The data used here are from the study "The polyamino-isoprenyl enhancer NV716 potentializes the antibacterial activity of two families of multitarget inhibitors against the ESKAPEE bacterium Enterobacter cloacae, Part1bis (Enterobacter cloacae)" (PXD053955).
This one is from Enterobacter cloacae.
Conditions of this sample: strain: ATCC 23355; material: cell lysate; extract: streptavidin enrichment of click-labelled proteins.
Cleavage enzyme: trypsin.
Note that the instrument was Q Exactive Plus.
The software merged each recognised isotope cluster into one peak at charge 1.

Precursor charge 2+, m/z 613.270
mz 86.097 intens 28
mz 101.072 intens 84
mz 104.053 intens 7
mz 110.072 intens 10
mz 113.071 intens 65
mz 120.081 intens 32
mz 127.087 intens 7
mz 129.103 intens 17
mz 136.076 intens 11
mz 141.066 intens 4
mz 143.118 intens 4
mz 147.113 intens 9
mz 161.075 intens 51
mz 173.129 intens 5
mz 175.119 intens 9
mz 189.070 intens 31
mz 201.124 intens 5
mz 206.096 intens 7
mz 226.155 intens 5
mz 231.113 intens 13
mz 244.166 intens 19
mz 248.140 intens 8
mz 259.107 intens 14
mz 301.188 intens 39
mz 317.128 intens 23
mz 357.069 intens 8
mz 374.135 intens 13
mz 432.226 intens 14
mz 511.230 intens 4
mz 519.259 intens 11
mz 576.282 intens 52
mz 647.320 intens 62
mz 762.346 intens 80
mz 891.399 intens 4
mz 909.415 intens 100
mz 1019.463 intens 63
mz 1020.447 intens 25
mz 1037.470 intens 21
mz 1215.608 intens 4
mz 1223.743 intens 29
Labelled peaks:
147.11	y1 +K
244.17	y2 +P
301.19	y3 +G
432.23	y4 +M
519.26	y5 +S
576.28	y6 +G
647.32	y7 +A
762.35	y8 +D
909.42	y9 +F
1037.47	y10 +Q
189.07	b2 +GM
317.13	b3 +Q
129.10	y1-H2O
226.16	y2-H2O
891.40	y9-H2O
1019.46	y10-H2O
1020.45	y10-NH3
161.08	a2
101.07	imm. Q
104.05	imm. M
120.08	imm. F
First choice: GMQFDAGSMGPK
Certainty: 99%
PTMs: none | Chemical formula: C51H80N14O17S2 | Share of listed intensity explained: 75% | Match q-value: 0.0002 | Measured neutral mass: 1224.525 Da